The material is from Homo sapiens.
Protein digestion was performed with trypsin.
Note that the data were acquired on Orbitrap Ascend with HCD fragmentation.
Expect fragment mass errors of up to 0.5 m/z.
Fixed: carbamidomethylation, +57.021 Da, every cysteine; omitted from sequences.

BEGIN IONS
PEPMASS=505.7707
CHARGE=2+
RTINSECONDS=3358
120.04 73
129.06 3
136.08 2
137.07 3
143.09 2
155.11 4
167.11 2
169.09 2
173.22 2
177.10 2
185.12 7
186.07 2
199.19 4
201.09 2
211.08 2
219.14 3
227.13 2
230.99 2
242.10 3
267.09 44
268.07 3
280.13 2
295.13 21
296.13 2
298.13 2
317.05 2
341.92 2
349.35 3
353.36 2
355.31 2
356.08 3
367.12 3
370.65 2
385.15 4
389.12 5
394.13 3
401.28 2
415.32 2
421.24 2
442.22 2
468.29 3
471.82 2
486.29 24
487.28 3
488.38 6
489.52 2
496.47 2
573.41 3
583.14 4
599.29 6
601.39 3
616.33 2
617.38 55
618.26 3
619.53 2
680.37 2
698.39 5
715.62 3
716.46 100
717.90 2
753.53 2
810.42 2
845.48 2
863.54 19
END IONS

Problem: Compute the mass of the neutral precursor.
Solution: 1009.527 Da. Working: subtract the proton mass 1.00728 from the m/z, then multiply by 2.

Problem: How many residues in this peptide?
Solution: Number of residues: 8.

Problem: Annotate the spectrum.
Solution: y1 +R(+10.01) 185.12; y2 +L 298.13; y3 +S 385.15; y4 +T 486.29; y5 +M 617.38; y6 +V 716.46; y7 +F 863.54; b2 +FF 295.13; b3 +V 394.13; y1-H2O 167.11; y2-H2O 280.13; y4-H2O 468.29; y5-H2O 599.29; y6-H2O 698.39; a2 267.09; y4 isotope 487.28; y5 isotope 618.26

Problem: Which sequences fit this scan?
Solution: FFVMTSLR(+10.01) (secure, 99%)

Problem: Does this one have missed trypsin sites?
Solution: No, none.

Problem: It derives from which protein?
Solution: Tricarboxylate transport protein, mitochondrial (SLC25A1, P53007), residues 199 to 206.

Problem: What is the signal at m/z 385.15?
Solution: m/z: 385.15 | Ion: y3 | Description: the last 3 residues (SLR), charge 1+

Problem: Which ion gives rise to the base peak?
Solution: The peak at m/z 716.46 is assigned to y6, which represents the last 6 residues (VMTSLR), charge 1+.